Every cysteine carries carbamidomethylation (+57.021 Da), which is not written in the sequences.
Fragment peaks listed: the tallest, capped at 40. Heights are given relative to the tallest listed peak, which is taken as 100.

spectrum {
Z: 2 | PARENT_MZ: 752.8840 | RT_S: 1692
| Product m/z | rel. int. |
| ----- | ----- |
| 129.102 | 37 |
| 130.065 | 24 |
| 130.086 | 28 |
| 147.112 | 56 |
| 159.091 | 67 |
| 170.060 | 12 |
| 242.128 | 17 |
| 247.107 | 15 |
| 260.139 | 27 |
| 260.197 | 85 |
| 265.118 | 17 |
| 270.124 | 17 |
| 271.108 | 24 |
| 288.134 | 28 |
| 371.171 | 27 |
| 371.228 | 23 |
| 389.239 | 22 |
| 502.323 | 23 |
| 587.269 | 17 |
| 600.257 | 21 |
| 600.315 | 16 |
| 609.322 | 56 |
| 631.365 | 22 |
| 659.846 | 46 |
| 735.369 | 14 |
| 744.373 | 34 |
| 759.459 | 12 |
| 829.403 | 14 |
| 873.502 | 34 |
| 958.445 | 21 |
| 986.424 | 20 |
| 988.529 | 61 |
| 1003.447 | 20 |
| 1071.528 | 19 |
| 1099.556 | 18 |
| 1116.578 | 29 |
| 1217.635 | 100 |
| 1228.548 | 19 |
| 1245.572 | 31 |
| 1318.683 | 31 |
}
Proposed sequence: WTTQDNKEIELK
Certainty: very high
Modified residues: none
Theoretical neutral mass: 1503.7569 Da
Precursor mass error: -2.3 ppm
Share of listed intensity explained: 82%
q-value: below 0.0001
From protein: Electron transport protein SCO1/SenC (Fjoh_2416, A5FH72)
Location: 46-57
Protein's organism: Flavobacterium johnsoniae
Order not fixed by the main ion series: none
Peaks accounted for:
129.10 → y1-H2O
130.09 → y1-NH3
147.11 → y1
159.09 → imm(W)
260.14 → a2
260.20 → y2
270.12 → b2-H2O
288.13 → b2
371.17 → b3-H2O
371.23 → y3-H2O
389.24 → y3
502.32 → y4
600.32 → y10-H2O 2+
609.32 → y10 2+
631.37 → y5
659.85 → y11 2+
744.37 → precursor-NH3 2+
759.46 → y6
873.50 → y7
986.42 → b8-NH3
988.53 → y8
1003.45 → b8
1099.56 → y9-NH3
1116.58 → y9
1217.64 → y10
1228.55 → b10-NH3
1245.57 → b10
1318.68 → y11

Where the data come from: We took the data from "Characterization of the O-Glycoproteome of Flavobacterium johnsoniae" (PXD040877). The sample is from Flavobacterium johnsoniae UW101. Recorded for this sample: strain: UW101; extract: SDS-PAGE gel bands, trypsin digest. Proteins were digested with trypsin. MS used: Orbitrap Fusion Lumos.